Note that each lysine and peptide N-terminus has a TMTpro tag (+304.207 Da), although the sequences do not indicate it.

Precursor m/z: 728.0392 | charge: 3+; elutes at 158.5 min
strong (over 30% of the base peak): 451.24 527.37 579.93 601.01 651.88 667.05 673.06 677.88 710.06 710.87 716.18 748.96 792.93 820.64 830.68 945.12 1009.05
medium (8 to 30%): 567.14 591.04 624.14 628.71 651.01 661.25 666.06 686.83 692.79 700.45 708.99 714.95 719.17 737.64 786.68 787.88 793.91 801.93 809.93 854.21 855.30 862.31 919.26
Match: TAIYTQAFTATEGQTQF [0.90]
PTMs: only the fixed ones; Formula: C92[13C]7H149N21[15N]2O32; Calculated monoisotopic mass: 2181.0915 Da; Source protein: Gp18.3 (18.3, B6V2Q9); Protein positions: 30-46; Neutral mass: 2181.096 Da; Residues whose order the peaks leave open: T1-F8, T9-A10, Q14-T15
Interpreted peaks:
- 601.01: b8++
- 677.88: b10-H2O++
- 686.83: b10++
- 737.64: b11++
- 792.93: b12-H2O++
- 801.93: b12++
- 830.68: b13++
- 945.12: b15++
- 1009.05: b16++

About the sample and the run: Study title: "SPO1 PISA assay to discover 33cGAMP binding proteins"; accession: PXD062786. The sample comes from Bacillus phage SPO1. Infected lysate plus ligand (200 µM) heated 48–58 °C; soluble fraction reduced, alkylated, precipitated, trypsin/LysC digested, TMTpro 16-plex labelled, pooled, high-pH fractionated (6); Orbitrap Eclipse with FAIMS, 180-min nanoLC, SPS-MS3 quantification. Sample details: material: phage-infected cell lysate; extract: soluble protein after heat treatment (PISA); multiplexed conditions: buffer control, 3′3′-cGAMP 200 µM, 3′3′-cGG 200 µM; heat gradient 48–58 °C. Enzyme used for proteolysis: trypsin. Fragment spectra were generated by CID and measured on Orbitrap Eclipse. Fragment masses are of low resolution, good to about 0.5 m/z.